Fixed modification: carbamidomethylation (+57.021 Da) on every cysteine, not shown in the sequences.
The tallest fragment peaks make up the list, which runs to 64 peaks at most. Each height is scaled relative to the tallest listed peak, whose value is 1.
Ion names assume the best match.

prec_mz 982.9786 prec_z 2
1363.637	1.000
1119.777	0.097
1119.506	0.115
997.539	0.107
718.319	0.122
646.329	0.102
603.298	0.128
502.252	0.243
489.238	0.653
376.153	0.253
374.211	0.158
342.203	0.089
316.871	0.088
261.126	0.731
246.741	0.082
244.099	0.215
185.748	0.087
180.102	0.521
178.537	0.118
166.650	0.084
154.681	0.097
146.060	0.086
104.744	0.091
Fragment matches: y_4 (502.25), y_5 +T (603.30), y_6 +D (718.32), y_10 (1119.51), y_12 +PF (1363.64), b_2 +IM[Oxidation] (261.13), b_3 +I (374.21), b_4 +D (489.24), internal IDI (342.20), internal M[Oxidation]ID (376.15)
Peptide call: IM[Oxidation]IDIPFSNTVDTPEEK (prob. 99%)
Modified residues: oxidation on M2; Calculated monoisotopic mass: 1963.9449 Da; Precursor mass error: -1.1 ppm; Matched intensity: 66%; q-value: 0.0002; Measured neutral mass: 1963.943 Da; Termini: one end was not made by the enzyme; Order taken from the database: I1-M2, P6-F7, S8-V11, P14-K17

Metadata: The protein sample was treated with trypsin for digestion. Note that the data were acquired on Q Exactive HF with HCD fragmentation.